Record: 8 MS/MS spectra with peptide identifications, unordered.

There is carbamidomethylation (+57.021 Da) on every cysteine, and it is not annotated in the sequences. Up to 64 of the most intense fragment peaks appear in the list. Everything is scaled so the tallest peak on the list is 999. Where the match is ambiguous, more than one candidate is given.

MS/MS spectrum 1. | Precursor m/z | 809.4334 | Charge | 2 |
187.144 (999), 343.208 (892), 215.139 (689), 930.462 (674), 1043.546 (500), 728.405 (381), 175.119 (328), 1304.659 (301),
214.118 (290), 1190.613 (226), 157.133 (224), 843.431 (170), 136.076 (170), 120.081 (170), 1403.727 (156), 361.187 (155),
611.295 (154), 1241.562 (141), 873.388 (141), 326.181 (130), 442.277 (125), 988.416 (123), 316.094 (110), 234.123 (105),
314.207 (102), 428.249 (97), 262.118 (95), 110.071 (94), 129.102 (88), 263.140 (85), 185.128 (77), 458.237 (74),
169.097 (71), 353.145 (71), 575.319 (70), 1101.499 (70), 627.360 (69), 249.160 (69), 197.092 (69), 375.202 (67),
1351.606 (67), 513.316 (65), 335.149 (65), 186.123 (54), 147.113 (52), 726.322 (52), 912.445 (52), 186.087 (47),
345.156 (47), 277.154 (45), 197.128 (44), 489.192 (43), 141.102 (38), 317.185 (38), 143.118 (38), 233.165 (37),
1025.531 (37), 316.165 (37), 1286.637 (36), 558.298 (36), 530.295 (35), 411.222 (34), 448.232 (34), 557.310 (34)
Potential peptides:
1. TIVNFLSDTNAVPAR, firm, 99%
Error: +0.0 ppm | Bonds covered: 12 of 14 | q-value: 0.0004 | From protein: Uncharacterized protein LOC118275178 (LOC118275178, A0A9R0DD94) | Taxon: Spodoptera frugiperda
Ion assignments:
187.144 → a2
343.208 → y3
215.139 → b2
930.462 → y9
1043.546 → y10
728.405 → y7
175.119 → y1
1304.659 → y12
214.118 → int. VN
1190.613 → y11
843.431 → y8
120.081 → Imm-F
1403.727 → y13
361.187 → int. VNF
326.181 → y3-NH3
442.277 → y4
234.123 → int. NF-CO
314.207 → b3
428.249 → b4
262.118 → int. NF
169.097 → int. PA
575.319 → b5
627.360 → y6
375.202 → int. NFL
513.316 → y5
186.123 → int. VN-CO
912.445 → y9-H2O
186.087 → int. NA
197.128 → b2-H2O
141.102 → int. PA-CO
1025.531 → y10-H2O
1286.637 → y12-H2O
411.222 → b4-NH3
557.310 → b5-H2O

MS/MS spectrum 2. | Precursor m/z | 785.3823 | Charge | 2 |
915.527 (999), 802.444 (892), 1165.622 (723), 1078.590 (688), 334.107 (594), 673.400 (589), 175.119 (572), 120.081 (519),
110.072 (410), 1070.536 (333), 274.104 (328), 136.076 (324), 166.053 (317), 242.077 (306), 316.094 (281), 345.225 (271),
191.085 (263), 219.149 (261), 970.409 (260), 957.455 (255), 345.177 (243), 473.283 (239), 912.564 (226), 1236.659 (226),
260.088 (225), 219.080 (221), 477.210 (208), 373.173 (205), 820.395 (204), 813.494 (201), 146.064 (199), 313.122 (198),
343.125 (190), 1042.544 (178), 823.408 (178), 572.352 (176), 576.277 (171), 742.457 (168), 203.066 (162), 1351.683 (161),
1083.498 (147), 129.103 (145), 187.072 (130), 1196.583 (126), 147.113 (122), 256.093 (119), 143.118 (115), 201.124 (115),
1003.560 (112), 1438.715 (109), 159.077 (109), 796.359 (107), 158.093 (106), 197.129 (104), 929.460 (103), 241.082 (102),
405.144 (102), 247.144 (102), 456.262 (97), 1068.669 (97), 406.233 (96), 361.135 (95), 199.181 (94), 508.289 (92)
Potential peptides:
1. MSDASYLETVQGLR, firm, 99%
Error: -0.3 ppm | Bonds covered: 12 of 13 | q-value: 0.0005
Ion assignments:
915.527 → y8
802.444 → y7
1165.622 → y10
1078.590 → y9
334.107 → b3
673.400 → y6
175.119 → y1
274.104 → int. SDA
136.076 → Imm-Y
316.094 → b3-H2O
345.225 → y3
191.085 → a2
473.283 → y4
1236.659 → y11
219.080 → b2
572.352 → y5
203.066 → int. SD
1351.683 → y12
187.072 → int. DA
256.093 → int. SDA-H2O
201.124 → int. TV
1438.715 → y13
159.077 → int. AS
158.093 → y1-NH3
405.144 → b4
361.135 → int. SDAS

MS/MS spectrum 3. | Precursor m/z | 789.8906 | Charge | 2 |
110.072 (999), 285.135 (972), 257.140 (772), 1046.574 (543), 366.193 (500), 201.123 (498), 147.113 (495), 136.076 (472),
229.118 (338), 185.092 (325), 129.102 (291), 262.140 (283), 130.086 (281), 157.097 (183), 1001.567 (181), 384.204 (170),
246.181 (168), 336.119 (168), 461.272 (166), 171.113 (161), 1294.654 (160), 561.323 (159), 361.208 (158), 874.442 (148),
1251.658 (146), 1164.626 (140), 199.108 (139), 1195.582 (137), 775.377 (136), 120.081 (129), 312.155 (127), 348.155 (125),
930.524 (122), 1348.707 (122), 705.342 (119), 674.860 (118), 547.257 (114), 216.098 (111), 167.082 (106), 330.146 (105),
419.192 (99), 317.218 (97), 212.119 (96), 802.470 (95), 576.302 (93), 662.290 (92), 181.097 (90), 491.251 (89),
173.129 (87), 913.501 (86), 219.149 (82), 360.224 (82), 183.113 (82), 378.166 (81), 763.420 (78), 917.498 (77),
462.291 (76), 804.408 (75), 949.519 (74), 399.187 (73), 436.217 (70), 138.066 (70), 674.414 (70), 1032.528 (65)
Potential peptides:
1. HFVYDLVEDTNVK, firm, 99%
Error: -3.8 ppm | Bonds covered: 11 of 12 | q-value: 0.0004
Ion assignments:
110.072 → Imm-H
285.135 → b2
257.140 → a2
366.193 → b3-H2O
201.123 → int. DL-CO
147.113 → y1
136.076 → Imm-Y
229.118 → int. DL
129.102 → y1-H2O
130.086 → y1-NH3
384.204 → b3
246.181 → y2
461.272 → y4
1294.654 → y11
874.442 → b7
1195.582 → y10
775.377 → b6
120.081 → Imm-F
705.342 → y6
216.098 → int. TN
576.302 → y5
662.290 → b5
491.251 → int. VYDL
360.224 → y3
378.166 → int. VYD
917.498 → y8
804.408 → y7
1032.528 → y9

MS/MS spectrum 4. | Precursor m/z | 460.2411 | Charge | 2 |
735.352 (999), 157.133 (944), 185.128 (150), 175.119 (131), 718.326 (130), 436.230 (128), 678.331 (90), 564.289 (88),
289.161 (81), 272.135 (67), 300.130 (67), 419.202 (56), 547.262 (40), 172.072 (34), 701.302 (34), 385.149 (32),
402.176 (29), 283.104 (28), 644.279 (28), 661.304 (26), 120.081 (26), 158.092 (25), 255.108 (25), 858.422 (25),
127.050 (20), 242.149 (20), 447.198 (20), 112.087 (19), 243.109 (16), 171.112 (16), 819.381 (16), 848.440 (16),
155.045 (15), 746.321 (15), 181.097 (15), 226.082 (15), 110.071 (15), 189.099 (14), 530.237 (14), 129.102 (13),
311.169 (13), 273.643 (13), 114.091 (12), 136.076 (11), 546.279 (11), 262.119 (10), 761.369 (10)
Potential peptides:
1. AIGNQFNR, firm, 99%
Error: +0.5 ppm | Bonds covered: 7 of 7 | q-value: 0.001 | From protein: MICOS complex subunit MIC60 (LOC118270324, A0A9R0D698) | Taxon: Spodoptera frugiperda
Ion assignments:
735.352 → y6
157.133 → a2
185.128 → b2
175.119 → y1
718.326 → y6-NH3
436.230 → y3
678.331 → y5
564.289 → y4
289.161 → y2
272.135 → y2-NH3
300.130 → int. GNQ
419.202 → y3-NH3
547.262 → y4-NH3
172.072 → int. GN
661.304 → y5-NH3
120.081 → Imm-F
158.092 → y1-NH3
242.149 → b3
447.198 → int. GNQF
112.087 → Imm-R-NH3
243.109 → int. NQ
171.112 → int. IG
848.440 → y7
546.279 → y4-H2O
262.119 → int. FN

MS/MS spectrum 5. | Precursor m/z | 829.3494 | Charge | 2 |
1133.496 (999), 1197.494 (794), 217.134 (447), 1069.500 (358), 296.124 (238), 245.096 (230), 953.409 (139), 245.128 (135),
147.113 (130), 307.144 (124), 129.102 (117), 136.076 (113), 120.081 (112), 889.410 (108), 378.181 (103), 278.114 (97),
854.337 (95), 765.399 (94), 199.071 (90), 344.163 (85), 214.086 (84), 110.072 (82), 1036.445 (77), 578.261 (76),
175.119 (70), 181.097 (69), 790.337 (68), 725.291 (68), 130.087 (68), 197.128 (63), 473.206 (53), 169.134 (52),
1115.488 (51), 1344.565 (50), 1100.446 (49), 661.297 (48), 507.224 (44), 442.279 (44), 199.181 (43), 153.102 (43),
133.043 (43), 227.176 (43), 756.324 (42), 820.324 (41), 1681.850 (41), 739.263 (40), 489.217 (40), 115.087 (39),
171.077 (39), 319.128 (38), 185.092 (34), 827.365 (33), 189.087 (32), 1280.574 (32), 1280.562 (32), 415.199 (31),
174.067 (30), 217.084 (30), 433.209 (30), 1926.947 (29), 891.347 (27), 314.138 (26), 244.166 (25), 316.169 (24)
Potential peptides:
1. ESPFPM(+15.99)VEM(+15.99)AEACK, firm, 99%
Error: +0.5 ppm | Bonds covered: 12 of 13 | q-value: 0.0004
Ion assignments:
1133.496 → y10-CH4SO
1197.494 → y10
296.124 → b3-H2O
953.409 → y8
147.113 → y1
307.144 → y2
129.102 → y1-H2O
120.081 → Imm-F
889.410 → y8-CH4SO
378.181 → y3
854.337 → y7
199.071 → b2-H2O
344.163 → int. PM(+15.99)V
1036.445 → y9-CH4SO
578.261 → y5
790.337 → y7-CH4SO
725.291 → y6
130.087 → y1-NH3
473.206 → int. PM(+15.99)VE
1344.565 → y11
1100.446 → y9
661.297 → y6-CH4SO
507.224 → y4
133.043 → Imm-C(cam)
489.217 → y4-H2O
189.087 → a2
1280.562 → y11-CH4SO
217.084 → b2
314.138 → b3

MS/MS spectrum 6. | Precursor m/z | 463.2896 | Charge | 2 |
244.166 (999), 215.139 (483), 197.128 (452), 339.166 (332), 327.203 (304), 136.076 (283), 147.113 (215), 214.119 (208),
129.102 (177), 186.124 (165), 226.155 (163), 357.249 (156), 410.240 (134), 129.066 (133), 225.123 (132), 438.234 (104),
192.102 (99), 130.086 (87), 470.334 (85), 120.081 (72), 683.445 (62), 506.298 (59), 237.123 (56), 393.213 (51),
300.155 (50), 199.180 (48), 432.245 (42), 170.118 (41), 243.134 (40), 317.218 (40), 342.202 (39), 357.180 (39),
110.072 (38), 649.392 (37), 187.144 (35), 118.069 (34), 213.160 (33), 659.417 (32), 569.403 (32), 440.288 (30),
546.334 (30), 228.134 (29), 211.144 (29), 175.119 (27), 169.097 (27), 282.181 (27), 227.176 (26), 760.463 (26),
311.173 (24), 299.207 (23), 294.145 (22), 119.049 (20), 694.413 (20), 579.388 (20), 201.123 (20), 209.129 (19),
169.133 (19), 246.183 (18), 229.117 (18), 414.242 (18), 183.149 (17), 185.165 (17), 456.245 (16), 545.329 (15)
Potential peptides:
1. EINVIIPK, firm, 99%
Error: +0.2 ppm | Bonds covered: 6 of 7 | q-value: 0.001 | From protein: Serine/threonine-protein kinase RIO3 (LOC118271956, A0A9R0D832) | Taxon: Spodoptera frugiperda
Ion assignments:
244.166 → y2
215.139 → a2
339.166 → b3-H2O
327.203 → int. INV
147.113 → y1
214.119 → int. NV
129.102 → y1-H2O
186.124 → int. NV-CO
226.155 → y2-H2O
357.249 → y3
225.123 → b2-H2O
438.234 → b4-H2O
130.086 → y1-NH3
470.334 → y4
683.445 → y6
199.180 → int. II-CO
243.134 → b2
357.180 → b3
213.160 → int. VI
569.403 → y5
440.288 → int. INVI
228.134 → int. IN
211.144 → int. IP
227.176 → int. II
183.149 → int. IP-CO
185.165 → int. VI-CO
456.245 → b4

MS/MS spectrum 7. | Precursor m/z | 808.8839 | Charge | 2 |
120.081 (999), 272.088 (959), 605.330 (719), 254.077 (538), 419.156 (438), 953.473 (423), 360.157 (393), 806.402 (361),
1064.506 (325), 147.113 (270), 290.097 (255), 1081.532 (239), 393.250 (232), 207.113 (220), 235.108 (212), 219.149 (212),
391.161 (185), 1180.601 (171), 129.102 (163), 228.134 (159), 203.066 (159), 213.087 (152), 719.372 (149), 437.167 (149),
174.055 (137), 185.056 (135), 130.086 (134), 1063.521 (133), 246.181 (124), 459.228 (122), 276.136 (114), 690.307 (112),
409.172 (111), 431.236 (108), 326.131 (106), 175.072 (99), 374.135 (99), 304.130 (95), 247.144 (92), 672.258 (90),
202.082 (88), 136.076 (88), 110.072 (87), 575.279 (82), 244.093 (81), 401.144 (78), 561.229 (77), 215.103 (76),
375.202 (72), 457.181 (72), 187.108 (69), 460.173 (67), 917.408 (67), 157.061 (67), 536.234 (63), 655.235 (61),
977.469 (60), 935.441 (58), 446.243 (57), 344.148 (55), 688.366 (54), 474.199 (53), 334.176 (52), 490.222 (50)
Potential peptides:
1. DSSFVQFSNPDFVK, firm, 99%
Error: +0.9 ppm | Bonds covered: 11 of 13 | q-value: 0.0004
Ion assignments:
120.081 → Imm-F
272.088 → b3-H2O
605.330 → y5
419.156 → b4-H2O
953.473 → y8
360.157 → int. PDF
806.402 → y7
1064.506 → y9-NH3
147.113 → y1
290.097 → b3
1081.532 → y9
393.250 → y3
207.113 → int. SF-CO
235.108 → int. SF
219.149 → int. FV-CO
1180.601 → y10
129.102 → y1-H2O
228.134 → int. VQ
203.066 → b2
213.087 → int. PD
719.372 → y6
437.167 → b4
185.056 → b2-H2O
130.086 → y1-NH3
1063.521 → y9-H2O
246.181 → y2
276.136 → int. QF
409.172 → a4
175.072 → a2
247.144 → int. FV
202.082 → int. SN
375.202 → int. FVQ
536.234 → b5
474.199 → int. NPDF
334.176 → int. SFV

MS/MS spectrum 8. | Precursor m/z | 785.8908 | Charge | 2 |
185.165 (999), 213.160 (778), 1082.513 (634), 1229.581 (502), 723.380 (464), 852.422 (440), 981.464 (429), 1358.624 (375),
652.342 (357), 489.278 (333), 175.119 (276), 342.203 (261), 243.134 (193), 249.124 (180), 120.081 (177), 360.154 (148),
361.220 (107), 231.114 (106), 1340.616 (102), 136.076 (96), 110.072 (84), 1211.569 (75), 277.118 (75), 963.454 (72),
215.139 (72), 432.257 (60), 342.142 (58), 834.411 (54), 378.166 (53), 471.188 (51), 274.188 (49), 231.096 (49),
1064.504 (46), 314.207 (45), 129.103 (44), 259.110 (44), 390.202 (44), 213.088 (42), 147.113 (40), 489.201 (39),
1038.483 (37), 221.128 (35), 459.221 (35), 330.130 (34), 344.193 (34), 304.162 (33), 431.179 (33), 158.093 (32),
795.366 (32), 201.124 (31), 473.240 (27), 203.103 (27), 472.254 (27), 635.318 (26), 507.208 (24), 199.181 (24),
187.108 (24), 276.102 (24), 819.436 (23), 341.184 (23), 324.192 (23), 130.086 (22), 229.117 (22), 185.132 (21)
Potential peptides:
1. VLEFTEEAYGASVR, firm, 99%
Error: -0.3 ppm | Bonds covered: 11 of 13 | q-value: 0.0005
Ion assignments:
185.165 → a2
213.160 → b2
1082.513 → b9
1229.581 → y11
723.380 → y7
852.422 → y8
981.464 → y9
1358.624 → y12
652.342 → y6
175.119 → y1
342.203 → b3
243.134 → int. LE
249.124 → int. FT
120.081 → Imm-F
360.154 → int. EFT-H2O
361.220 → y3
231.114 → int. FT-H2O
1340.616 → y12-H2O
136.076 → Imm-Y
1211.569 → y11-H2O
277.118 → int. EF
963.454 → y9-H2O
215.139 → int. LE-CO
432.257 → y4
834.411 → y8-H2O
378.166 → int. EFT
274.188 → y2
231.096 → int. TE
1064.504 → b9-H2O
314.207 → a3
259.110 → int. EF-H2O
390.202 → int. LEF
213.088 → int. TE-H2O
221.128 → int. FT-CO
330.130 → int. EEA
344.193 → y3-NH3
431.179 → int. TEEA
158.093 → y1-NH3
203.103 → int. TE-CO
472.254 → y5-NH3
635.318 → y6-NH3
507.208 → int. EFTE
187.108 → int. SV
324.192 → b3-H2O

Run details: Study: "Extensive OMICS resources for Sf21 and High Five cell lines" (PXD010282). The study covers Spodoptera frugiperda and Trichoplusia ni. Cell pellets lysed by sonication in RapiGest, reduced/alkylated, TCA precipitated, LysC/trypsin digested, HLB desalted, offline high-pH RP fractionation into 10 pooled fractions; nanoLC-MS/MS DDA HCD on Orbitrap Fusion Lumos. Peptides were generated by digestion with trypsin. Note that fragments of known charge are reported as if singly charged.